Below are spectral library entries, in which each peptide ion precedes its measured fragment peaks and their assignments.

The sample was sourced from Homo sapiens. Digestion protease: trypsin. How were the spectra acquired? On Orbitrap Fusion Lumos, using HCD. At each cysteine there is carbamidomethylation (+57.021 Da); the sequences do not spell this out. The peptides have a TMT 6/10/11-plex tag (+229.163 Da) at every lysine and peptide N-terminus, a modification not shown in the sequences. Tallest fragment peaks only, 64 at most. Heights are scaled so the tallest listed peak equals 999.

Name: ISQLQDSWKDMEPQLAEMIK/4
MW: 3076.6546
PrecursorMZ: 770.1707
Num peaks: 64
110.0711 132
120.0804 347
136.0754 252
159.0916 152 immonium W
175.1187 106
178.3182 308
178.3382 254
197.1282 58
216.0972 96
226.1184 215
230.1699 492 tag ion
242.1501 58
243.1343 58
339.2014 98 internal PQL
343.2565 94 b1+
376.1920 63
376.2762 999 y1+
430.2828 71 b2+
463.3113 75
489.3591 467 y2+
507.3190 121
558.3453 186 b3+
590.3202 71
594.3472 398
620.4013 274 y3+
657.4152 136
661.3511 134
671.4246 121 b4+
707.4341 161
749.4412 265 y4+
772.9399 103 b9++
773.4235 65
774.4400 148
775.4208 133
775.9108 153
799.4811 68 b5+
805.4454 122
820.4775 220 y5+
830.4593 208 b10++
877.4548 69
895.9740 111 b11++
896.4792 213 b11++ 13C
903.4820 435
914.5038 82 b6+
917.9854 87
919.4774 67
922.5234 160
933.5541 74 y6+
946.5012 109
946.9952 156
951.4920 80 b12-H2O++
960.5018 522 b12++
961.0012 752 b12++ 13C
975.5024 60
1001.5464 64 b7+
1016.5596 105
1017.5575 124
1033.5425 63
1050.5686 66
1059.5663 90
1060.0442 80
1073.0549 210 b14++
1130.0671 72
1145.6095 187
Conf.: 99%

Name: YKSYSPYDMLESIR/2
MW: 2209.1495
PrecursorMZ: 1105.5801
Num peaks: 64
122.8942 179
122.9055 64
158.0928 56 y1-NH3+
175.1185 397 y1+
178.3201 272
178.3400 114
230.1698 627 tag ion
288.2021 58 y2+
331.2179 162
358.2078 61 y3-NH3+
365.2398 85 a1+
375.2350 288 y3+
390.2099 180
393.2337 141 b1+
430.2867 123
531.3350 73
645.3759 150
716.4158 211
722.4963 85 a2+
731.8851 429 b8++
732.3854 468 b8++ 13C
748.4017 999 y6+
750.4923 206 b2+
797.4081 174 b9++
797.9047 230 b9++ 13C
815.4829 204
837.5234 93 b3+
853.9443 119 b10++
854.4487 148 b10++ 13C
909.4731 84 y13++
909.9655 152
914.5487 140
918.4645 81 b11++
918.9690 257
953.4824 137
962.4805 125
972.5877 83 a4+
997.5822 86
1000.5868 94 b4+
1010.0320 53
1015.5905 113
1019.0212 68
1027.5193 60
1059.6191 56 a5+
1060.6254 68 a5+ 13C
1076.0616 78
1080.4790 59
1084.0725 83
1087.6139 155 b5+
1088.6046 162
1091.0752 140
1096.6407 101
1097.0764 389 parent-NH3++
1097.5245 432
1123.5452 134 y9+
1196.5603 76
1210.5669 110 y10+
1297.6173 120
1374.6483 58
1396.6843 147
1460.6731 106 y12+
1461.6630 132
1462.7596 287 b8+
1495.7516 57
Conf.: 99%

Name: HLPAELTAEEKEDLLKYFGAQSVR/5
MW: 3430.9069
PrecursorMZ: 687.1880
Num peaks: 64
110.0710 98 immonium H
120.0805 226 immonium F
136.0754 187 immonium Y
141.1019 102 internal PA-CO
159.0912 68
169.0966 94 internal PA
175.1186 188 y1+
178.3147 89
178.3343 271
197.1280 88
201.1232 79
230.1700 575 tag ion
289.1873 134 b3++
298.1401 170 internal PAE
324.7056 295 b4++
339.2334 83 a1+
367.2297 626 b1+
375.2295 129
376.2762 246
386.2618 64
389.2271 419 b5++
445.7685 94 b6++
452.3156 74 a2+
473.3259 114
480.3134 999 b2+
487.2908 142 b7-H2O++
504.3351 63
616.3521 63 internal EEK
617.3387 99 y6+
642.8660 114 y9++
648.3992 165 b4+
649.3896 67
699.4086 82 y10++
704.7448 99 y14+++
722.4261 69
747.7579 181 y15+++
755.9509 267 y11++
756.4514 270 y11++ 13C
764.4122 97 y7+
777.4437 379 b5+
790.7752 267 y16+++
813.4582 98 y12++
814.4530 545 y17+++
826.5195 108
842.4534 102
842.8007 66
848.1353 824 y18+++
860.4233 65
863.4865 61
864.1663 86
877.9797 63 y13++
885.8302 213 y19+++
890.5240 93 b6+
917.4911 109
922.8392 118
927.4693 114 y8+
928.5001 67
928.8456 188 y20+++
946.5162 63
952.5228 134 y21+++
979.5458 78
1032.5013 82
1185.6351 62
1194.1400 135
Conf.: 99%

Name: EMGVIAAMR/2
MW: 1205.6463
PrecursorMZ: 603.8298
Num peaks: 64
115.0869 39
158.0921 133 y1-NH3+
173.1497 45
174.0694 78
175.1189 748 y1+
178.3181 139
178.3379 116
188.1596 45
221.1284 130
230.1703 463 tag ion
274.1875 98
288.1389 36 internal MGV
289.1332 249 y2-NH3+
306.1603 49 y2+
329.2387 38
331.2185 195 a1+
359.2136 377 b1+
360.1711 126 y3-NH3+
377.1962 52 y3+
380.2187 147
403.2262 61
415.7376 130
431.2065 66 y4-NH3+
442.3204 41
448.2346 101 y4+
462.2589 50 a2+
470.7261 60
490.2531 142 b2+
547.2759 289 b3+
561.3203 73 y5+
571.3647 43
580.3270 84
594.8259 133 parent-H2O++
614.6934 48
618.3494 184 a4+
627.3965 93
646.3442 999 b4+
660.3918 54 y6+
670.7382 54
671.0764 55
713.7521 69
714.0872 41
717.4077 266 y7+
731.4325 54 a5+
733.3475 51
747.4313 35
752.7720 76
753.1074 139
753.4398 107
759.4284 682 b5+
830.4528 709
843.9651 40
848.4489 628 y8+
873.5045 34 a7+
901.5021 591 b7+
959.4830 37
977.4902 249
1032.5310 148
1033.5057 42
1034.5089 79
1048.5264 156
1049.5311 553
1050.5300 897
1051.5392 923
Conf.: 99%

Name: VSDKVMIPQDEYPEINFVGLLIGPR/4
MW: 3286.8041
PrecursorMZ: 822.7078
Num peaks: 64
120.0805 107 immonium F
136.0754 298 immonium Y
175.1189 40 y1+
178.3231 121
199.1074 170 internal PE-CO
226.1183 108 internal PQ
227.1024 374 internal PE
228.1342 37 internal IN
230.1700 70 tag ion
234.1236 57 internal NF-CO
255.1452 46 y2-NH3+
262.1185 34 internal NF
272.1716 49 y2+
312.1663 72 y3-NH3+
329.1933 202 y3+
329.2392 43 b1+
340.1871 94 internal PEI
341.1460 218 internal PQD
390.1664 36 internal EYP
442.1949 56
442.2785 122 y4+
444.7811 42 b4++
454.2303 152 internal IPQD
470.1888 204 internal PQDE
480.3187 45
494.3161 149 b5++
531.2978 137 b3+
545.8395 57
555.3627 104 y5+
559.3369 32
559.8364 584 b6++
601.3004 53 internal PEINF
602.3820 110
605.2570 54
615.8767 38
616.3786 999 b7++
633.2520 77 internal PQDEY
668.4463 74 y6+
712.9156 34 y13++
713.4202 44 y13++ 13C
725.4678 626 y7+
728.9341 120 b9++
786.4474 480 b10++
824.5357 448 y8+
836.9709 98
850.9693 727 b11++
859.3448 32
918.5041 132
923.9948 47 b12-NH3++
932.5005 442 b12++
971.6044 209 y9+
987.6230 51 b5+
1045.5457 121 b14++
1046.0491 177 b14++ 13C
1085.6445 387 y10+
1096.6145 47 parent+++
1118.6641 163 b6+
1159.6158 47
1198.7290 126 y11+
1203.7539 37 a7+
1231.7485 305 b7+
1327.7712 51 y12+
1424.8219 174 y13+
1425.8269 198 y13+ 13C
Conf.: 99%

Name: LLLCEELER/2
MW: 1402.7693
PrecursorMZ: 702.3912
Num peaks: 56
110.0708 223
113.4686 38
114.4781 28
115.0866 38
116.0695 58
119.0490 42
120.0801 271
136.0749 230
141.1015 61
155.0797 55
159.0908 65
175.1184 387 y1+
175.1549 62
178.3235 942
178.3423 111
188.1588 72
201.1238 60
226.1169 92
227.1023 60
230.1460 83
230.1696 999 tag ion
243.1327 63
259.0980 48
287.1343 53 y2-NH3+
290.0792 68
315.2586 114 a1+
343.2543 287 b1+
376.2756 270
417.2479 79 y3+
447.3170 76
456.3375 167 b2+
489.3588 61
504.3334 63
546.2901 64 y4+
569.4246 125 b3+
586.3630 60
607.3472 60
648.3804 70
729.4521 88 b4+
766.4404 59
831.4955 75
836.3813 67
858.4963 114 b5+
859.4949 131
948.4495 108 y7+
949.4387 187
960.5557 76
987.5319 118 b6+
988.5430 275
1061.5295 138 y8+
1062.5332 243
1101.6058 117
1106.6288 62
1230.6460 76
1246.6621 114
1247.6544 338
Conf.: 99%